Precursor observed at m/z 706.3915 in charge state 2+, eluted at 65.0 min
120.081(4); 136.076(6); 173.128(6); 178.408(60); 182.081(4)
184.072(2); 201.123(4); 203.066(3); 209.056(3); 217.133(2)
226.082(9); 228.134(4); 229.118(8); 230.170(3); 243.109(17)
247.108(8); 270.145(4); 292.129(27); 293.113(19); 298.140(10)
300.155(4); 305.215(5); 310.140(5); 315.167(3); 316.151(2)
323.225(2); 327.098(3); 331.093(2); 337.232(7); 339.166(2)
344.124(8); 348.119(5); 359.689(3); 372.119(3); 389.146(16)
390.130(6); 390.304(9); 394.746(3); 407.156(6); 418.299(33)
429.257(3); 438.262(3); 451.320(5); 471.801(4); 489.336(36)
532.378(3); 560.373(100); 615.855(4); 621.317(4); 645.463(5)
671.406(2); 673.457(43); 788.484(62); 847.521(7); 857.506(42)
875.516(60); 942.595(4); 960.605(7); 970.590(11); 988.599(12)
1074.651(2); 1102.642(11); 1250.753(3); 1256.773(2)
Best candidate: [TMTpro]-IAAIDSLNQY (confident)
PTMs: a TMTpro tag on the N-terminus | Elemental formula: C57[13C]7H103N13[15N]2O20 | Theoretical neutral mass: 1410.7679 Da | Error: +0.4 ppm | Matched intensity: 75% | Bond coverage: 9 of 9 | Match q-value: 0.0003 | Protein: Kynurenine--oxoglutarate transaminase 3 (KYAT3, Q6YP21) | Species: Homo sapiens | Stretches of unproven order: none
Peak assignments: 182.08 (y1) | 310.14 (y2) | 418.30 (b1) | 489.34 (b2) | 560.37 (b3) | 673.46 (b4) | 788.48 (b5) | 875.52 (b6) | 988.60 (b7) | 1102.64 (b8) | 292.13 (y2-H2O) | 293.11 (y2-NH3) | 407.16 (y3-NH3) | 857.51 (b6-H2O) | 970.59 (b7-H2O) | 390.30 (a1) | 532.38 (a3) | 645.46 (a4) | 847.52 (a6) | 960.61 (a7) | 1074.65 (a8) | 173.13 (int(SL-CO)) | 201.12 (int(SL)) | 203.07 (int(DS)) | 228.13 (int(LN)) | 229.12 (int(ID)) | 243.11 (int(NQ)) | 298.14 (int(IDS-H2O)) | 300.16 (int(AID)) | 315.17 (int(SLN)) | 316.15 (int(IDS)) | 136.08 (immonium Y) | 305.22 (intact tag)

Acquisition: This sample is of Homo sapiens origin. Digestion: trypsin. Recorded with HCD fragmentation (instrument: Orbitrap Fusion Lumos).